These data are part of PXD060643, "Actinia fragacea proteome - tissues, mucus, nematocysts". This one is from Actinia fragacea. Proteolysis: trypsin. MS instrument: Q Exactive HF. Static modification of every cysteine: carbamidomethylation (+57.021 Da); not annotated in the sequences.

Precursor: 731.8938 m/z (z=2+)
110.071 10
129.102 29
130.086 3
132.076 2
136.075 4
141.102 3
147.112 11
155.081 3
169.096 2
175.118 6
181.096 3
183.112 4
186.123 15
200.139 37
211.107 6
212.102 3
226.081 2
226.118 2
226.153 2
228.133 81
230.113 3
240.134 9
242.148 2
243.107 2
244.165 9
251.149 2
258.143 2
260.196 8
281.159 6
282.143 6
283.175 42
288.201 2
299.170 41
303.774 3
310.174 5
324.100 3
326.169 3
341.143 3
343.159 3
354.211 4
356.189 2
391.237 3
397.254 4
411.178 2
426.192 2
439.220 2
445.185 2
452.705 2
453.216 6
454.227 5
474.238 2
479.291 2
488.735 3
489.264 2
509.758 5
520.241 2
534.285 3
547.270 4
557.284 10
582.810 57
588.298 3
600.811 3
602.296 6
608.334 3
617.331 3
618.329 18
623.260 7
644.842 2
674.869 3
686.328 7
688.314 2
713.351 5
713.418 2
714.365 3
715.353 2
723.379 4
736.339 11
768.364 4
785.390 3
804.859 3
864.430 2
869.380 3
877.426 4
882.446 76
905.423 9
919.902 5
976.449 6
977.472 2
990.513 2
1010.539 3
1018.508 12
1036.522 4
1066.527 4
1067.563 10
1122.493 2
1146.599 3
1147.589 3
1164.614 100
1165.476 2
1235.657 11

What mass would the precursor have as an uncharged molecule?
1461.773 Da, i.e. (m/z − 1.00728) × 2.

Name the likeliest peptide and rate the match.
NLAPGKPVECHIK
Conf.: 0.99

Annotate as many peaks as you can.
147.112 [y1]; 260.196 [y2]; 397.254 [y3]; 557.284 [y4]; 686.328 [y5]; 785.390 [y6]; 882.446 [y7]; 1010.539 [y8]; 1067.563 [y9]; 534.285 [y9(2+)]; 1164.614 [y10]; 582.810 [y10(2+)]; 1235.657 [y11]; 618.329 [y11(2+)]; 674.869 [y12(2+)]; 228.133 [b2]; 299.170 [b3]; 1066.527 [b10]; 602.296 [b11(2+)]; 129.102 [y1-H2O]; 130.086 [y1-NH3]; 768.364 [y6-NH3]; 864.430 [y7-H2O]; 1146.599 [y10-H2O]; 1147.589 [y10-NH3]; 211.107 [b2-NH3]; 281.159 [b3-H2O]; 282.143 [b3-NH3]; 200.139 [a2]; 723.379 [p-NH3(2+)]; 141.102 [internal AP-CO]; 155.081 [internal PG]; 169.096 [internal AP]; 186.123 [internal GK]; 226.118 [internal APG]; 226.153 [internal KP]; 251.149 [internal HI]; 283.175 [internal PGK]; 326.169 [internal PVE]; 354.211 [internal APGK]; 411.178 [internal CHI]; 608.334 [internal PGKPVE]; 623.260 [internal PVECH]; 736.339 [internal PVECHI]; 110.071 [Imm-H]